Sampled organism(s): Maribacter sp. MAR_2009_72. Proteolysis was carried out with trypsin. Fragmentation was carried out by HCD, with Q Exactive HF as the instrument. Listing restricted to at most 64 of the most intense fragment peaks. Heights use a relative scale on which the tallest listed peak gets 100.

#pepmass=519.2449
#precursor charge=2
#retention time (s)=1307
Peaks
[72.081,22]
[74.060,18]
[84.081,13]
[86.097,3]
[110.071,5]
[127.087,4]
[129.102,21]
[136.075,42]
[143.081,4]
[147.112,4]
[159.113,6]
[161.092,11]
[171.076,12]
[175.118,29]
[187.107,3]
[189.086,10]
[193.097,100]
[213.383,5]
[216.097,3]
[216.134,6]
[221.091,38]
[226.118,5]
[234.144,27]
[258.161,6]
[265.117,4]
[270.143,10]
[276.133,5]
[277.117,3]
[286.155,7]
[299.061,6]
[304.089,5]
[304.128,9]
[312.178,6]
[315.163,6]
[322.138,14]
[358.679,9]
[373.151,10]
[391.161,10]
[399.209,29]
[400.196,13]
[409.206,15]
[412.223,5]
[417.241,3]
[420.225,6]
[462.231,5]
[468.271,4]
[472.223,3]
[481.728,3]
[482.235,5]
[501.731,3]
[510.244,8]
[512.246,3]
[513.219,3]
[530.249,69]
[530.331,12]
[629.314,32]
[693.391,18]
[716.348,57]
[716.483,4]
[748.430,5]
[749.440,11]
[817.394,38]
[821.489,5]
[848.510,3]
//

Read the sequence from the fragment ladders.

Precursor record: m/z 519.2449 | charge 2+ | neutral mass 1036.475 Da.

Stepping through the y ions from the C-terminus, beginning from water plus a proton (19.018):
y1 175.118: +156.100 = R
y2 312.178: +137.060 = H
y3 399.209: +87.031 = S
y4 530.249: +131.040 = M
y5 629.314: +99.065 = V
y6 716.348: +87.034 = S
y7 817.394: +101.046 = T
Taking the last y ion from MH+ leaves 220.09 = a gap (could be G + Y, in either order)

b ladder, read from the N-terminal end, beginning with a proton (1.007):
b2 221.091: +220.084 = a gap (could be G + Y, in either order)
b3 322.138: +101.047 = T

Partial sequence: <gap 220.084>TSVMSHR.

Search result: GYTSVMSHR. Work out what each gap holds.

220.084 Da is GY, whose residues add up to 220.085.
Its calculated mass is 1036.476 Da, and the precursor gives 1036.475.

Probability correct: 0.99
Identified fragments: 72.081 Imm-V | 74.060 Imm-T | 110.071 Imm-H | 136.075 Imm-Y | 159.113 internal-SV-CO | 161.092 internal-TS-CO | 171.076 internal-TS-H2O | 175.118 y1 | 187.107 internal-SV | 189.086 internal-TS | 193.097 a2 | 221.091 b2 | 265.117 internal-YT | 304.128 b3-H2O | 312.178 y2 | 315.163 y5^2 | 322.138 b3 | 358.679 y6^2 | 391.161 b4-H2O | 399.209 y3 | 400.196 y7-H2O^2 | 409.206 y7^2 | 481.728 y8-H2O^2 | 510.244 prec-H2O^2 | 513.219 y4-NH3 | 530.249 y4 | 629.314 y5 | 716.348 y6 | 817.394 y7